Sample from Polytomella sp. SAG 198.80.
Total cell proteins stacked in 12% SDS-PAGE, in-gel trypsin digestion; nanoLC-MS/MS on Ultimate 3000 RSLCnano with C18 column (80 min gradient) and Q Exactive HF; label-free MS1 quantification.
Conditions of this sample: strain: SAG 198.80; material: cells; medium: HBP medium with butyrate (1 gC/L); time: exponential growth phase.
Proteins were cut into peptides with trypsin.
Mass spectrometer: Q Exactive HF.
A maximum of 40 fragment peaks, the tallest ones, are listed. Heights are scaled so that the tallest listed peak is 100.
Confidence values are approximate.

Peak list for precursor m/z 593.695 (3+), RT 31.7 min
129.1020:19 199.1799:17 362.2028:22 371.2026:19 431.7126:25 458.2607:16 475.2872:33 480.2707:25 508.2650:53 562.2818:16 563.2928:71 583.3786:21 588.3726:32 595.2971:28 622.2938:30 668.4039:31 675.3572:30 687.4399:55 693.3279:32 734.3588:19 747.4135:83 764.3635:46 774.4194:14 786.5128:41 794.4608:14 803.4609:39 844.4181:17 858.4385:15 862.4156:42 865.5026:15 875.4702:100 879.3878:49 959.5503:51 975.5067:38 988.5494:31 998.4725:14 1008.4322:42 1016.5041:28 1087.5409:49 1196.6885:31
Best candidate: LLEKVPNAQVVILGTGK
Estimated confidence: fairly confident
Modified residues: none; Elemental formula: C81H143N21O23; Matched intensity: 22%; Backbone bonds with an ion: 7 of 16; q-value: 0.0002; Source protein: Starch synthase, chloroplastic/amyloplastic (PPAR00522_LOCUS4721, A0A7S0USV1); Residues: 455-471; Residues whose order the peaks leave open: L1-V5, P6-A8, G14-K17
Marked peaks:
y1-H2O	129.1020
a2	199.1799
y4	362.2028
y5-NH3	458.2607
y5	475.2872
b5	583.3786
y6	588.3726
y7	687.4399
y8	786.5128
b8	865.5026
y12	1196.6885